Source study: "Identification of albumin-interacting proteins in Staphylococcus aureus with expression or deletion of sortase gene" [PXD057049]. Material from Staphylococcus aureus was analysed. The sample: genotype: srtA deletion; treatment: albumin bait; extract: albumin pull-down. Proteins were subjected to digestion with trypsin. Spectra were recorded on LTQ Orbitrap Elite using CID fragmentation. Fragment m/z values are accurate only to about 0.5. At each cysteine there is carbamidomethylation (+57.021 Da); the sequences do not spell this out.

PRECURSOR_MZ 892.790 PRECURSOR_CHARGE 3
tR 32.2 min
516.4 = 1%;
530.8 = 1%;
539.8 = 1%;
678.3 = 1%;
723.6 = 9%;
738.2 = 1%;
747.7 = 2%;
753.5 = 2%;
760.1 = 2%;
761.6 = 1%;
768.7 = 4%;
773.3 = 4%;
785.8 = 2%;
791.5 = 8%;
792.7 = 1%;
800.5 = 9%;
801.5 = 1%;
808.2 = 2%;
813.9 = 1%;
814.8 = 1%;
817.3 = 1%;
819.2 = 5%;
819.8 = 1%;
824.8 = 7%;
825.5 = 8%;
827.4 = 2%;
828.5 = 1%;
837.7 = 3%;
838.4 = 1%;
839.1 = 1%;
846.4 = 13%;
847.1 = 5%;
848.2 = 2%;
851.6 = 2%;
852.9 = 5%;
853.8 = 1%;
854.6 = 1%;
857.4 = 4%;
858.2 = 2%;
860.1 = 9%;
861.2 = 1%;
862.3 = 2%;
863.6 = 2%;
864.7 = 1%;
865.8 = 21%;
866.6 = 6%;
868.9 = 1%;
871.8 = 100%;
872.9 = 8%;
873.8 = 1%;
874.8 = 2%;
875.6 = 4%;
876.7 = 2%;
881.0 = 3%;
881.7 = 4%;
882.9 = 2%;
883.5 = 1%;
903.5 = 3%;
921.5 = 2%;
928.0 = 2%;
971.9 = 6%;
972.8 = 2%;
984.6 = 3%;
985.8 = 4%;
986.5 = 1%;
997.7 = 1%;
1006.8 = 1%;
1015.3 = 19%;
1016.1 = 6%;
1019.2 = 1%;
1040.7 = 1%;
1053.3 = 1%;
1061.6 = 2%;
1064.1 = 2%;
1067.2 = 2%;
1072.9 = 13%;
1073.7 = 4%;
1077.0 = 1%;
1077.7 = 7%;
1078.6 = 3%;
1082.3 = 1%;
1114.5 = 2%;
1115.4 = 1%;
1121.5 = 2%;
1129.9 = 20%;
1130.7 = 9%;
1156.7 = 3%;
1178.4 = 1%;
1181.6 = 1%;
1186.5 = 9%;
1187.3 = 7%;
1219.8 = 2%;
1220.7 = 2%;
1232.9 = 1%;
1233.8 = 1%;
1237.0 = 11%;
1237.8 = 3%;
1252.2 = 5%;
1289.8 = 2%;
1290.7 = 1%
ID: GM[+15.9949]TLNDSHIFVRPDQIKEEFKR, 99%
Calculated mass: 2675.3490 Da | Cleavages seen: 9 of 21 | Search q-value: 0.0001 | Measured neutral mass: 2675.348 Da | Order not shown by the fragments: G1-M2, S7-I9, F10-V11, P13-D14, Q15-R22
Fragment matches:
m/z 1077.7: y8
m/z 1289.8: y10
m/z 723.6: y11²⁺
m/z 846.4: y13²⁺
m/z 1015.3: y16²⁺
m/z 1072.9: y17²⁺
m/z 1129.9: y18²⁺
m/z 1186.5: y19²⁺
m/z 1237.0: y20²⁺
m/z 800.5: b14²⁺
m/z 1078.6: y8 iso1
m/z 1290.7: y10 iso1